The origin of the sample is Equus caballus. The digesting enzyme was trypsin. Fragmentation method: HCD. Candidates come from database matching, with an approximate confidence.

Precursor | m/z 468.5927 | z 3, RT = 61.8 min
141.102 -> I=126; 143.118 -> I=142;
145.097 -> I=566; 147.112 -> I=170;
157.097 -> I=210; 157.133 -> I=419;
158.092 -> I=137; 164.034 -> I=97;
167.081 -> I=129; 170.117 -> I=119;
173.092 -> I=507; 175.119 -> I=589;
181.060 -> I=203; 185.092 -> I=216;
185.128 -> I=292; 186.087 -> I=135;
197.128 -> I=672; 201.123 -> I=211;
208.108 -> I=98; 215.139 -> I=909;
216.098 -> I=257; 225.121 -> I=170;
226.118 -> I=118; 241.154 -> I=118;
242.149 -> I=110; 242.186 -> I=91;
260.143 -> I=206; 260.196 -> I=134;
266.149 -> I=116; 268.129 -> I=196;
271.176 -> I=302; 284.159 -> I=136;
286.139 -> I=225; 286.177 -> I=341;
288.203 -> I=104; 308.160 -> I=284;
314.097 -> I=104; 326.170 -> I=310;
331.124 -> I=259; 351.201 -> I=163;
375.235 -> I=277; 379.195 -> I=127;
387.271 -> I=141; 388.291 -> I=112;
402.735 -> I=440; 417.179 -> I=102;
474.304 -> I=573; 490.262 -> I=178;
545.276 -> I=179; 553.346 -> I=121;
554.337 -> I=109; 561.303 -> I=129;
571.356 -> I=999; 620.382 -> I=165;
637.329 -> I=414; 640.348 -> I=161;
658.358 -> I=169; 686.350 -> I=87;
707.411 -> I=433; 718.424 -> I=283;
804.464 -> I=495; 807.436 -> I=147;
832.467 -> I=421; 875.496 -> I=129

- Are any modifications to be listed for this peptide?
  No, nothing to report.

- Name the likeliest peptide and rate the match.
  SQDIKNFPSVLR
Estimated confidence: 0.99
Alternatives: none close

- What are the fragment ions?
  {"175.119": "y1+", "288.203": "y2+", "387.271": "y3+", "474.304": "y4+", "571.356": "y5+", "718.424": "y6+", "832.467": "y7+", "216.098": "b2+", "331.124": "b3+", "686.350": "b6+", "158.092": "y1-NH3+", "271.176": "y2-NH3+", "553.346": "y5-H2O+", "351.201": "y6-NH3++", "314.097": "b3-NH3+", "266.149": "internal PSV-H2O", "284.159": "internal PSV"}
Probably co-isolated: GAGLFDVTR (2+, m/z 468.25): b3+ 186.087, y3+ 375.235, y4+ 490.262, y5+ 637.329, y7+ 807.436